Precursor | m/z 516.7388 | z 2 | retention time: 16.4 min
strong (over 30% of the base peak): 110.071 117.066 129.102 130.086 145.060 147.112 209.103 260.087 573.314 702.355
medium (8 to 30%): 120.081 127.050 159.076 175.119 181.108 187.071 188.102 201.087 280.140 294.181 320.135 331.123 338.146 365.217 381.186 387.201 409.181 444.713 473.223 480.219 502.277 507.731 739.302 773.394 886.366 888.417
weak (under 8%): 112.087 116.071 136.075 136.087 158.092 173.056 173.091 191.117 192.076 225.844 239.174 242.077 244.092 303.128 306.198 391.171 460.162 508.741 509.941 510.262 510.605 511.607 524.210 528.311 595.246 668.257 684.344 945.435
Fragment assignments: {"147.112": "y1 +K", "294.181": "y2 +F", "365.217": "y3 +A", "502.277": "y4 +H", "573.314": "y5 +A", "702.355": "y6 +E", "773.394": "y7 +A", "387.201": "y7(2+)", "888.417": "y8 +D", "444.713": "y8(2+)", "945.435": "y9 +G", "473.223": "y9(2+)", "145.060": "b2 +SG", "260.087": "b3 +D", "331.123": "b4 +A", "460.162": "b5 +E", "668.257": "b7 +AH", "739.302": "b8 +A", "886.366": "b9 +F", "129.102": "y1-H2O", "130.086": "y1-NH3", "684.344": "y6-H2O", "127.050": "b2-H2O", "242.077": "b3-H2O", "117.066": "a2", "303.128": "a4", "507.731": "parent-H2O(2+)", "159.076": "int(DA-CO)", "173.056": "int(GD)", "173.091": "int(AE-CO)", "181.108": "int(AH-CO)", "187.071": "int(DA)", "201.087": "int(AE)", "209.103": "int(AH)", "244.092": "int(GDA)", "280.140": "int(AHA)", "320.135": "int(EAH-H2O)", "338.146": "int(EAH)", "409.181": "int(AEAH)", "110.071": "H immonium", "120.081": "F immonium"}
Assignment: SGDAEAHAFK
Conf.: 99%
Close rivals: none in contention
Mass error: -4.0 ppm
Explained intensity: 87%
Bonds covered: 9 of 9
Protein: Bromodomain-containing protein 7 (BRD7, Q9NPI1)
Position in protein: 279-288
Protein's organism: Homo sapiens
Termini: one end was not made by the enzyme

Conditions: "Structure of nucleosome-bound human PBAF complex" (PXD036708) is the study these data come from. Sample origin: Homo sapiens. The sample: strain: Expi293F; material: purified recombinant PBAF complex bound to acetylated nucleosome; treatment: DSS cross-linking with ADP-BeF3. The protease used was trypsin. Run on Q Exactive, fragmented with HCD.